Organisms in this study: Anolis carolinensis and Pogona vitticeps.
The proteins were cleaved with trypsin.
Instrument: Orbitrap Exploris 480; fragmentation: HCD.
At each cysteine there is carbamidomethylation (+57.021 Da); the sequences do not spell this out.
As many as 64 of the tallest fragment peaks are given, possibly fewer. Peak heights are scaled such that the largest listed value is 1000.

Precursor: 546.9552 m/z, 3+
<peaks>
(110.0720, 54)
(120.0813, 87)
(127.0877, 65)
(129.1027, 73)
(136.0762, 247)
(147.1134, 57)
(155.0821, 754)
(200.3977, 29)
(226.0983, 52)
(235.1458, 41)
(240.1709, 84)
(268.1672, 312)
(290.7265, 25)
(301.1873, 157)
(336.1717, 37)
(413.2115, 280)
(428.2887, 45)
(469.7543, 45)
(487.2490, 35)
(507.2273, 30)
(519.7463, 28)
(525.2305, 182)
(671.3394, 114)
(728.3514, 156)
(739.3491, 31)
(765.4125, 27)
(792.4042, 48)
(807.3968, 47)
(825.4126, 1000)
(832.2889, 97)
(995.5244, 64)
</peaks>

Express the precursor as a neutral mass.
1637.844 Da, which is the difference m/z − 1.00728 multiplied by 3.

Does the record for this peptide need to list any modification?
No, nothing to report.

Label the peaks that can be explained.
147.11  y1 +K
301.19  y3 +PG
487.25  y5 +GE
671.34  y7 +PS
336.17  y7(2+)
728.35  y8 +G
825.41  y9 +P
413.21  y9(2+)
469.75  y10(2+) +L
995.52  y11 +G
129.10  y1-H2O
807.40  y9-H2O
127.09  int PG-CO
155.08  int PG
268.17  int PGL
525.23  int PGPSGE
120.08  F immonium

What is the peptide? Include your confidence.
GERGFPGLPGPSGEPGK
Estimated probability: 90%